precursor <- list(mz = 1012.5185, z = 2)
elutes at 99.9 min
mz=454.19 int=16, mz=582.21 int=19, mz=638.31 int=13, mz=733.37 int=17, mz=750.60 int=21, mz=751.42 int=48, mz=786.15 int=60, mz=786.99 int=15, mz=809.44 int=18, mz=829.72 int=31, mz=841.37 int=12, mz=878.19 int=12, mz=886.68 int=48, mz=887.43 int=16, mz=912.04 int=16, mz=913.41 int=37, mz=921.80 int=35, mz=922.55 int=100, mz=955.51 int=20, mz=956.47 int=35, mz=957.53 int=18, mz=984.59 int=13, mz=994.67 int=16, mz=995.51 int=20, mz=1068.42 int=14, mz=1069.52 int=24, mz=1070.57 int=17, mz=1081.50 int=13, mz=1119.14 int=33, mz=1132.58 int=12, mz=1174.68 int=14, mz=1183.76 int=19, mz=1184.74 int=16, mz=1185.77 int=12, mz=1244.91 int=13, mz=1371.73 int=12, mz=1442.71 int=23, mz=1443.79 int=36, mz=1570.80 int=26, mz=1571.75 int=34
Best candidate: [TMTpro]-YVELFLNSTAGASGGAY
Confidence in the match: 90%
Also possible: none
Modified residues: a TMTpro tag on the N-terminus
Elemental formula: C86[13C]7H139N19[15N]2O29
Monoisotopic mass: 2023.0223 Da
Error: +0.1 ppm
Matched intensity: 30%
Backbone bonds with an ion: 7 of 16
Order not fixed by the main ion series: Y1-L4, S8-T9, G11-A12, S13-Y17
Fragment assignments: 454.19 y5+ | 582.21 y7+ | 809.44 b4+ | 841.37 y10+ | 955.51 y11+ | 956.47 b5+ | 957.53 b5+ M+1 | 1068.42 y12+ | 1069.52 b6+ | 1070.57 b6+ M+1 | 1183.76 b7+ | 1184.74 b7+ M+1 | 1371.73 b9+ | 1442.71 b10+ | 1570.80 b12+

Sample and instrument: The sample is from Homo sapiens. The sample: material: retina (macular punch inferior to fovea); mixed in multiplex: post-mortem interval 12 h and 18 h, 7 donors; fraction: high pH fraction 31% acetonitrile. Digestion of the proteins employed trypsin. Fragmentation was carried out by CID, with Orbitrap Eclipse as the instrument. MS2 resolution: low (0.5 m/z tolerance).